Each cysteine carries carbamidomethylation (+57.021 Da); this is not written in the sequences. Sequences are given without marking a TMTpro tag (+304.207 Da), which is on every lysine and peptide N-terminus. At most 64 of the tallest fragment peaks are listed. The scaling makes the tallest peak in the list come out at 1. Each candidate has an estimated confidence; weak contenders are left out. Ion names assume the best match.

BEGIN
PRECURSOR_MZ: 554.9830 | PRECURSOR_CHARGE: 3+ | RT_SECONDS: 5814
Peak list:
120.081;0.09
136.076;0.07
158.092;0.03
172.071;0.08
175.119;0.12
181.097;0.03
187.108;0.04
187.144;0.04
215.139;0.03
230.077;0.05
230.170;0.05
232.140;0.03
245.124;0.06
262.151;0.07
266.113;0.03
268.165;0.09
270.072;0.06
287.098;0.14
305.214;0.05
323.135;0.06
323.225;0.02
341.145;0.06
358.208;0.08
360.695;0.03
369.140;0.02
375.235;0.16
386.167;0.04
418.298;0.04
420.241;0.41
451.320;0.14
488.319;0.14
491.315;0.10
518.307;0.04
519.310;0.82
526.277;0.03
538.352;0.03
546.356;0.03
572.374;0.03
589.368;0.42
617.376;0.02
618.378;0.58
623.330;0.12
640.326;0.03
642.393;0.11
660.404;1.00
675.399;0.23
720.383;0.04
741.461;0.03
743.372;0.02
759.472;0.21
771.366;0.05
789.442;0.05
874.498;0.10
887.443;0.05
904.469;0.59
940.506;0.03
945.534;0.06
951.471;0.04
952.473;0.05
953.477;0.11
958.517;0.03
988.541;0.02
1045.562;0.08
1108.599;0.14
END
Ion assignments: 158.092 [y1-17] | 172.071 [internal GN] | 175.119 [y1] | 187.144 [internal TI-28] | 215.139 [internal TI] | 230.077 [internal ND] | 245.124 [y2-17] | 262.151 [y2] | 287.098 [internal GND] | 305.214 [intact tag] | 358.208 [y3-17] | 375.235 [y3] | 386.167 [internal VGND] | 420.241 [b1] | 488.319 [y4] | 491.315 [a2] | 519.310 [b2] | 589.368 [y5] | 618.378 [b3] | 642.393 [y6-18] | 660.404 [y6] | 675.399 [b4] | 741.461 [y7-18] | 759.472 [y7] | 789.442 [b5] | 874.498 [y8] | 887.443 [b6-17] | 904.469 [b6] | 988.541 [y9] | 1045.562 [y10]
Call: DVVGNDVATILSR
Probability correct: 99%
Chemical formula: C65[13C]7H124N18[15N]2O24 | Precursor error: -0.1 ppm | Bond coverage: 12 of 12 | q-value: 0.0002 | Observed mass: 1661.927 Da | Residues the ladder does not order: none

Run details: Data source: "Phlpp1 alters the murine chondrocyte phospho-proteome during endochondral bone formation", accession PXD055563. Sample from Mus musculus. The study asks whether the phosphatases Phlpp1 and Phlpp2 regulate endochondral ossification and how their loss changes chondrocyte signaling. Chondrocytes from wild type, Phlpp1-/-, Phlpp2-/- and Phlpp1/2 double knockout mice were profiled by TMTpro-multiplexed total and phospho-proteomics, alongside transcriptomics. The sample: material: chondrocytes; extract: total protein (unenriched); fraction: 01. Enzyme: trypsin. Measured on Orbitrap Fusion Lumos.